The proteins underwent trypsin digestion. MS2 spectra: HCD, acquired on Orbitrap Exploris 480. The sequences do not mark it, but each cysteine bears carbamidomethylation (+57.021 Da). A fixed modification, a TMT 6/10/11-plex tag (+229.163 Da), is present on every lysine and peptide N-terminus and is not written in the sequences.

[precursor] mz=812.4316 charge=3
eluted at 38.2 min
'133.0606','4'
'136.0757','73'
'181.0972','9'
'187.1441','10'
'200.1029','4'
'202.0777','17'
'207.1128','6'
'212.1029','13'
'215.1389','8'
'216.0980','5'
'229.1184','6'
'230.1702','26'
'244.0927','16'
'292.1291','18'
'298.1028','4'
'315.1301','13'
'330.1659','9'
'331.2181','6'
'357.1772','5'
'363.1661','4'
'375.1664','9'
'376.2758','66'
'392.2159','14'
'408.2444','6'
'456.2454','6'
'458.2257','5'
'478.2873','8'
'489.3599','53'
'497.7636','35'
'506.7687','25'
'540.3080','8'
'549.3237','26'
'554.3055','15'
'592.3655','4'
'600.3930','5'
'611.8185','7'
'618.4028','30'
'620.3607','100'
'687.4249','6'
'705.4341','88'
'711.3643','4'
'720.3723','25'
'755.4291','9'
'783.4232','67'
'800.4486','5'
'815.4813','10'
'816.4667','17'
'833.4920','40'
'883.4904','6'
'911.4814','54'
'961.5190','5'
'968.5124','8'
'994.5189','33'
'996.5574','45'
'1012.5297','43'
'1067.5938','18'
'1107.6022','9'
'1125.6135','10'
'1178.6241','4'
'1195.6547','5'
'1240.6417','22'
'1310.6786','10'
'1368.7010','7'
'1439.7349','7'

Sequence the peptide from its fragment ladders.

Neutral precursor mass: 2434.273 Da, from m/z 812.4316 at charge 3+.

y ladder as read from the C-terminus, with water plus a proton (19.018) as the base:
y1 376.2758: +357.2580 = K(+229.16)
y2 489.3599: +113.0841 = L/I
y3 618.4028: +129.0429 = E
y4 705.4341: +87.0313 = S
y5 833.4920: +128.0579 = Q
y6 996.5574: +163.0654 = Y
y7 1067.5938: +71.0364 = A
y8 1195.6547: +128.0609 = Q
y9 1310.6786: +115.0239 = D
Remainder from the last y ion to MH+: 1124.60 = an unassigned stretch

We read the b series from the N-terminus, starting from a proton (1.007):
b1 331.2181: +330.2108 = T with the terminal +229.16
b2 478.2873: +147.0692 = F
b3 549.3237: +71.0364 = A
b4 620.3607: +71.0370 = A
b5 783.4232: +163.0625 = Y
b6 911.4814: +128.0582 = Q
b7 1012.5297: +101.0483 = T
b8 1125.6135: +113.0838 = L/I
b9 1240.6417: +115.0282 = D
b10 1368.7010: +128.0593 = Q
b11 1439.7349: +71.0339 = A

The matched sequence, TFAAYQTIDQAYQSELK, has a theoretical mass of 2434.279 Da. The masses do not tell L from I, so that choice is not read from the ladders.

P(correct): 99%
Fragment ions: Y immonium at 136.0757 | internal TI-CO at 187.1441 | internal QA at 200.1029 | internal TI at 215.1389 | internal QS at 216.0980 | internal ID at 229.1184 | cleaved tag at 230.1702 | internal DQ at 244.0927 | internal YQ at 292.1291 | internal DQA at 315.1301 | internal TID at 330.1659 | b1 at 331.2181 | internal IDQ at 357.1772 | internal AYQ at 363.1661 | y1 at 376.2758 | y5-H2O^2+ at 408.2444 | internal QTID at 458.2257 | b2 at 478.2873 | y2 at 489.3599 | b3 at 549.3237 | a4 at 592.3655 | y3-H2O at 600.3930 | y3 at 618.4028 | b4 at 620.3607 | y4-H2O at 687.4249 | y4 at 705.4341 | a5 at 755.4291 | b5 at 783.4232 | y5-H2O at 815.4813 | y5-NH3 at 816.4667 | y5 at 833.4920 | a6 at 883.4904 | b6 at 911.4814 | b7-H2O at 994.5189 | y6 at 996.5574 | b7 at 1012.5297 | y7 at 1067.5938 | b8-H2O at 1107.6022 | b8 at 1125.6135 | y8-NH3 at 1178.6241 | y8 at 1195.6547 | b9 at 1240.6417 | y9 at 1310.6786 | b10 at 1368.7010 | b11 at 1439.7349